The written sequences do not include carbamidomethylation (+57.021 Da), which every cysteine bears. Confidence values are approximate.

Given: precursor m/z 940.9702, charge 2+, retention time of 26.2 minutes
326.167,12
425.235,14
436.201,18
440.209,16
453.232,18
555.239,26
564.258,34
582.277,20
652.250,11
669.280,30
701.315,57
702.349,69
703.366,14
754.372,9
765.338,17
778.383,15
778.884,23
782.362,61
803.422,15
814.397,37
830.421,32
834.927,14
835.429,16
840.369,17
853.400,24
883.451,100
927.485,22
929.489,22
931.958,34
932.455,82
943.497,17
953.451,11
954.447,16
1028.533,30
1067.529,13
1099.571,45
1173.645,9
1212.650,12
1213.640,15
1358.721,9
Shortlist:
* DPLNDNIATLLHQSSDK - confident, 99%
Mods: none; Calculated mass: 1879.9276 Da; Error: -0.9 ppm; Intensity explained: 73%; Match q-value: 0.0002; From protein: Myosin-9 (MYH9, P35579); Location: 590-606; Observed mass: 1879.926 Da; Stretches of unproven order: S14-K17
Annotated peaks:
- 436.20: y4
- 564.26: y5
- 701.32: y6
- 814.40: y7
- 927.49: y8
- 1028.53: y9
- 1099.57: y10
- 1212.65: y11
- 778.38: y14^2+
- 834.93: y15^2+
- 883.45: y16^2+
- 326.17: b3
- 440.21: b4
- 555.24: b5
- 669.28: b6
- 782.36: b7
- 853.40: b8
- 954.45: b9
- 1067.53: b10
- 652.25: b6-NH3
- 765.34: b7-NH3
- 754.37: a7
- 931.96: prec-H2O^2+
- 932.46: prec-NH3^2+
- 778.88: y14^2+ isotope
- 835.43: y15^2+ isotope

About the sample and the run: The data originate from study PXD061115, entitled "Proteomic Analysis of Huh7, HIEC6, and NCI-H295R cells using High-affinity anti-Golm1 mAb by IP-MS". The analysed material came from Homo sapiens. Sample conditions: strain: NCI-H295R; treatment: control IgG pull-down; extract: immunoprecipitation. Protease for the digest: trypsin. Instrument used: Bruker Daltonics timsTOF series.